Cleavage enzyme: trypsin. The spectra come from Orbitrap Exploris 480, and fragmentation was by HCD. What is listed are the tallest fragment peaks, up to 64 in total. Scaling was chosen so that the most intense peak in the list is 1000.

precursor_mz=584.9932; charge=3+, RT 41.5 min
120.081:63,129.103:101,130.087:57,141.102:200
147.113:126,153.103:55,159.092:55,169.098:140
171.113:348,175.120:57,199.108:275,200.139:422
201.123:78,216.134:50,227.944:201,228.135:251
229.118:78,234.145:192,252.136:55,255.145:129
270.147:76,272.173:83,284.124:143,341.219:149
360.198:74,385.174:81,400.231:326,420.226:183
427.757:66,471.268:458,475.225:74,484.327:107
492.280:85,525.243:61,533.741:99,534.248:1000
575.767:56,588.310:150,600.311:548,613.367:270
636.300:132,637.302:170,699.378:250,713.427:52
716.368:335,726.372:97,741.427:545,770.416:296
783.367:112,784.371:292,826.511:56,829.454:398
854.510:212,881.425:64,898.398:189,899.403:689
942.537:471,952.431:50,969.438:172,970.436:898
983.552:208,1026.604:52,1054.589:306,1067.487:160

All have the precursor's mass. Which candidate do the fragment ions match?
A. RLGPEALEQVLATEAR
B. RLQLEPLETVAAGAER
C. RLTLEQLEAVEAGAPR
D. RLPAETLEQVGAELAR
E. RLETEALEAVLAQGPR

It's C: RLTLEQLEAVEAGAPR. b and y ions with a match: 1 for A, 2 for B, 15 for C, 1 for D and 2 for E.

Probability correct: 99%
Matched peaks:
mz,ion
175.120,y1
255.145,y2-NH3
272.173,y2
400.231,y4
427.757,b7++
471.268,y5
484.327,b4
492.280,b8++
600.311,y6
613.367,b5
699.378,y7
713.427,a6
741.427,b6
770.416,y8
826.511,a7
854.510,b7
983.552,b8
1054.589,b9